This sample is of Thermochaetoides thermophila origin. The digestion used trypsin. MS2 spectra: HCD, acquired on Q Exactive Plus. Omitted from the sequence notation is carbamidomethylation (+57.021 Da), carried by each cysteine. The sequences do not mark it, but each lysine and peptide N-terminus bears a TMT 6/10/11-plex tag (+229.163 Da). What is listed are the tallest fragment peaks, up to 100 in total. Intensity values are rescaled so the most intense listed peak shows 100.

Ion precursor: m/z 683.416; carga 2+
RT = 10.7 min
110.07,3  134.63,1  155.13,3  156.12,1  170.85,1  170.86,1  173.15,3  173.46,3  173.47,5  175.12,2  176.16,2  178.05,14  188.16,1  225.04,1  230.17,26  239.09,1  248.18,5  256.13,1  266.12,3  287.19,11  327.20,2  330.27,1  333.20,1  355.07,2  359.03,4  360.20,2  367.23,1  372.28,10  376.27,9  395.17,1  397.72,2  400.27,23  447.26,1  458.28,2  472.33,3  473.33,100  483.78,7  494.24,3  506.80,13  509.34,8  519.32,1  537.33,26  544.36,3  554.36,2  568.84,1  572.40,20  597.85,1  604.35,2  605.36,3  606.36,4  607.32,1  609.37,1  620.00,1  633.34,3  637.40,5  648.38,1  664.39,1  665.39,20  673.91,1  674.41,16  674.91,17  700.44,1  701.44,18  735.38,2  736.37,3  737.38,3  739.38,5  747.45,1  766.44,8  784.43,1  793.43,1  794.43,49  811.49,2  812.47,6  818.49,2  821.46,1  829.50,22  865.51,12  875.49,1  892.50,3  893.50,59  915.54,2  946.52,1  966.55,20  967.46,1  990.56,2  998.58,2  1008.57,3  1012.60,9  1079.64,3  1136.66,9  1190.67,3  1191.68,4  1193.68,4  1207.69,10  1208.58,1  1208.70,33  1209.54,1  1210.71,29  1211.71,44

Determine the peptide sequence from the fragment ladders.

The precursor appears at m/z 683.416 with charge 2+; its neutral mass is 1364.817 Da.

y series, read from the C-terminus, starting from water plus a proton (19.018):
y1 376.27: +357.25 = K(+229.16)
y2 473.33: +97.06 = P
y3 572.40: +99.07 = V
y4 701.44: +129.04 = E
y5 829.50: +128.06 = Q
y6 966.55: +137.05 = H
y7 1079.64: +113.09 = L/I
Last y ion to whole peptide (MH+): 286.18 = G with the terminal +229.16

b series (read from the N-terminus; start 1.007, a proton):
b1 287.19: +286.18 = G with the terminal +229.16
b2 400.27: +113.08 = L/I
b3 537.33: +137.06 = H
b4 665.39: +128.06 = Q
b5 794.43: +129.04 = E
b6 893.50: +99.07 = V
b7 990.56: +97.06 = P
From the end of the b ladder to the whole peptide (MH+, less water): 357.25 = K(+229.16)

The peptide GLHQEVPK is the match, with a theoretical mass of 1364.818 Da. Note that the steps do not separate L from I.

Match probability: 99%
Explained peaks: y2 473.33; b6 893.50; b5 794.43; b3 537.33; cleaved tag 230.17; b2 400.27; y5 829.50; y6 966.55; b4 665.39; y3 572.40; y4 701.44; precursor-NH3²⁺ 674.91; precursor-H2O²⁺ 674.41; a6 865.51; b1 287.19; a2 372.28; y1 376.27; a5 766.44; a3 509.34; y6²⁺ 483.78; y5-NH3 812.47; a4 637.40; int(HQEV) 494.24; imm H 110.07; y7 1079.64; int(HQ) 266.12; y5-H2O 811.49; b5²⁺ 397.72; b7 990.56; b3-H2O 519.32; b4²⁺ 333.20; b6-H2O 875.49; int(HQE) 395.17; b6²⁺ 447.26